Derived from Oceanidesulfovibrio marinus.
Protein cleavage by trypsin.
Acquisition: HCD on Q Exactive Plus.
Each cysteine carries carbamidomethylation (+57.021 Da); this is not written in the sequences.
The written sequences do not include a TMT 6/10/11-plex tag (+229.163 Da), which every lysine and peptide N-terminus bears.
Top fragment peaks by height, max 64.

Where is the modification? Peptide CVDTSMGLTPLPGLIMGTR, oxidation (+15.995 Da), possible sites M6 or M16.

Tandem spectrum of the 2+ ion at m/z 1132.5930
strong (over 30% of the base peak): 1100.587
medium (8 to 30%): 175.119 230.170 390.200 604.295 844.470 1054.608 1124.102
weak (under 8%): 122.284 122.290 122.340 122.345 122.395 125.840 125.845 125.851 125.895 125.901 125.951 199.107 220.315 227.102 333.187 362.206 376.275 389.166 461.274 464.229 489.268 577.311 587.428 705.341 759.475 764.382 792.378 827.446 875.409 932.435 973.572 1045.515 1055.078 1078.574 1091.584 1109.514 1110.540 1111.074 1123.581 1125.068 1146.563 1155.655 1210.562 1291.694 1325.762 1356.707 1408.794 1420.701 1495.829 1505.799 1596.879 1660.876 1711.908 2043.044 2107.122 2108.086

The ions y8 at 844.470, y10 at 1054.608 and y13 at 1325.762 fit M6 and not M16. Modified at M6: CVDTSM(+15.99)GLTPLPGLIMGTR.

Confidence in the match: 99%
What each peak is: 175.119 y1, 230.170 tag ion, 333.187 y3, 362.206 a1, 390.200 b1, 461.274 a2, 464.229 y4, 489.268 b2, 577.311 y5, 604.295 b3, 705.341 b4, 764.382 a5, 792.378 b5, 827.446 y8-NH3, 844.470 y8, 875.409 b6-CH4SO, 932.435 b7-CH4SO, 1045.515 b8-CH4SO, 1054.608 y10, 1100.587 prec-CH4SO^2, 1109.514 b8, 1123.581 prec-H2O^2, 1146.563 b9-CH4SO, 1155.655 y11, 1210.562 b9, 1325.762 y13, 1356.707 b11-CH4SO, 1408.794 y14-CH4SO, 1420.701 b11, 1495.829 y15-CH4SO, 1596.879 y16-CH4SO, 1660.876 y16, 1711.908 y17-CH4SO